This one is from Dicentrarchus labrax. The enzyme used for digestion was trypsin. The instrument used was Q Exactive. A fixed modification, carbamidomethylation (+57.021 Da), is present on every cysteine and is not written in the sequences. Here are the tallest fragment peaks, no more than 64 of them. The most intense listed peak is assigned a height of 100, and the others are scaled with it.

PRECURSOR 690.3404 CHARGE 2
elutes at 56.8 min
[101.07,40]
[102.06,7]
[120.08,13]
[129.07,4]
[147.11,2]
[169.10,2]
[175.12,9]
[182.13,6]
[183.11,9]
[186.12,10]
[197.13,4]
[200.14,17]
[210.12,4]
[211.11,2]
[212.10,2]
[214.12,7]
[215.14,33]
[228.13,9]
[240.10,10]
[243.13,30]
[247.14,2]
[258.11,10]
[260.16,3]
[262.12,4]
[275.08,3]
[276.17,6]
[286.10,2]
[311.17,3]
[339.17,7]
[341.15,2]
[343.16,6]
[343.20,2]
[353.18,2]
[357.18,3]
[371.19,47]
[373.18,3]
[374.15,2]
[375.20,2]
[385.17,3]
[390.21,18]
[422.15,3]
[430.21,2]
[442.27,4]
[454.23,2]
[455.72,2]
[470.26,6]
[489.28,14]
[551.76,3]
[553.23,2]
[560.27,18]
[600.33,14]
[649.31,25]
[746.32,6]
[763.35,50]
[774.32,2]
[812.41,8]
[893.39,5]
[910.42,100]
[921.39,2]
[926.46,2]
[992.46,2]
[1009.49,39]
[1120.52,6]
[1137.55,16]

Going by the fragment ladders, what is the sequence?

The neutral mass is 1378.666 Da for the 2+ precursor at m/z 690.3404.

Beginning at water plus a proton (19.018), read the y ions from the C-terminus:
y1 175.12: +156.10 = R
y2 276.17: +101.05 = T
y3 390.21: +114.04 = N
y4 489.28: +99.07 = V
y5 649.31: +160.03 = C(+57.02)
y6 763.35: +114.04 = N
y7 910.42: +147.07 = F
y8 1009.49: +99.07 = V
y9 1137.55: +128.06 = Q
What is left from the last y ion to MH+: 242.12 = a gap that could be E + L/I, or K + N

Beginning at a proton (1.007), read the b ions from the N-terminus:
b2 243.13: +242.12 = a gap that could be E + L/I, or K + N
b3 371.19: +128.06 = Q
b4 470.26: +99.07 = V

Result: [gap 242.12]QVFNCVNTR, incomplete where a mass is shown.

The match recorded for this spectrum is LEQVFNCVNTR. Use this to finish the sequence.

242.12 = LE (calculated 242.127)
The whole peptide comes to 1378.666 Da, against 1378.666 measured.

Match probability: 0.99
Peaks accounted for:
175.12  y1
276.17  y2
390.21  y3
489.28  y4
649.31  y5
763.35  y6
910.42  y7
455.72  y7^2+
1009.49  y8
1137.55  y9
243.13  b2
371.19  b3
470.26  b4
373.18  y3-NH3
746.32  y6-NH3
893.39  y7-NH3
992.46  y8-NH3
1120.52  y9-NH3
560.27  y9-H2O^2+
353.18  b3-H2O
215.14  a2
343.20  a3
442.27  a4
186.12  int VN-CO
200.14  int QV-CO
214.12  int VN
228.13  int QV
240.10  int EQ-H2O
247.14  int VF
258.11  int EQ
262.12  int FN
275.08  int NC
339.17  int EQV-H2O
357.18  int EQV
374.15  int NCV
375.20  int QVF
422.15  int FNC
101.07  Imm-Q
102.06  Imm-E
120.08  Imm-F